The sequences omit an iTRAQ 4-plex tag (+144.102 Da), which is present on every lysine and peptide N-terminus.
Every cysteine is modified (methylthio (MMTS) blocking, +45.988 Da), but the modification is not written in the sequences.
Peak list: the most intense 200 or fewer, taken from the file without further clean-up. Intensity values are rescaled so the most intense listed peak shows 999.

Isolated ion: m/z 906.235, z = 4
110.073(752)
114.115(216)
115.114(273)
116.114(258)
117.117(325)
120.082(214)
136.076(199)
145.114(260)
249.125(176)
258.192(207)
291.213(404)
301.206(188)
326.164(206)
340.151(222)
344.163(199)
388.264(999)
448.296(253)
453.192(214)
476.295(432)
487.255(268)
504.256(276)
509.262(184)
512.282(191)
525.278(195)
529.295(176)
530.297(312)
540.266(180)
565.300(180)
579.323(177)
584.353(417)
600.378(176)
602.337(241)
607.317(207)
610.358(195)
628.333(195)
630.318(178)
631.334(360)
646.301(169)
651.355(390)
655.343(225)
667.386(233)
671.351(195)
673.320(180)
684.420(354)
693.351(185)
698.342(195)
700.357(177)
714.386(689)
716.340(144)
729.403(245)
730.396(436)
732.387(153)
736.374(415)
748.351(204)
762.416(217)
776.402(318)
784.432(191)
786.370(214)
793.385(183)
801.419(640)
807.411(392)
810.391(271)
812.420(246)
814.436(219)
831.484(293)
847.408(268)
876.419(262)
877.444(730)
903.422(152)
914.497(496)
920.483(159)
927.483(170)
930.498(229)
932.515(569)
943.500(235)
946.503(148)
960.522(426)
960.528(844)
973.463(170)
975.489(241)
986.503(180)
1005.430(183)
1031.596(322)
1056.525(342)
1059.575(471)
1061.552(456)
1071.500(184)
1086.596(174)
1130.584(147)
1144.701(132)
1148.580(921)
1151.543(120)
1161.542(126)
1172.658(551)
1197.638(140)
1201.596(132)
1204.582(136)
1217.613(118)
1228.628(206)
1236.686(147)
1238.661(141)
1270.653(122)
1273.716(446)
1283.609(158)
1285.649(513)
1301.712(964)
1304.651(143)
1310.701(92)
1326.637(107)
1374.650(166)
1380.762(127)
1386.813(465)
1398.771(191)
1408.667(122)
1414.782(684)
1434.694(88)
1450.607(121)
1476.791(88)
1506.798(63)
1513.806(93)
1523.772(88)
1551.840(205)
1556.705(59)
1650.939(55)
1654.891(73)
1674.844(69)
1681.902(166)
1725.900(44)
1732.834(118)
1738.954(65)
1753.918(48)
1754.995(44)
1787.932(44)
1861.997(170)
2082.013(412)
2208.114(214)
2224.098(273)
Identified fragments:
  504.256 y4
  714.386 y6 +PI
  801.419 y7 +S
  914.497 y8 +L
  1061.552 y9 +F
  1148.580 y10 +S
  1285.649 y11 +H
  1398.771 y12 +L
  2208.114 y19
  301.206 b1 +R
  684.420 b6
  831.484 b7 +F
  960.528 b8 +E
  1059.575 b9 +V
  530.297 b9^2
  1172.658 b10 +L
  1301.712 b11 +E
  651.355 b11^2
  1414.782 b12 +L
  1551.840 b13 +H
  1753.918 b15 +MA
  1130.584 y10-H2O
  667.386 b6-NH3
  943.500 b8-NH3
  1228.628 b21-H2O^2
  1031.596 a9
  1386.813 a12
  110.073 immonium H
  120.082 immonium F
  136.076 immonium Y
  114.115 tag reporter
  115.114 tag reporter
  116.114 tag reporter
  117.117 tag reporter
Candidate: RALAAGFEVLELHMAHGYLLHSFLSPISNQR 90%
PTMs: only the fixed ones
Elemental formula: C162[13C]3H257N46[15N]O43S
Calculated mass: 3620.9160 Da
Explained intensity: 38%
Bonds covered: 18 of 30
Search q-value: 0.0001

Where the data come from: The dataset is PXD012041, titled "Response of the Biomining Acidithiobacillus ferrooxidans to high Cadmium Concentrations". Material from Acidithiobacillus ferrooxidans ATCC 53993 was analysed. Digestion of the proteins employed trypsin. The measurements were made on TripleTOF 5600.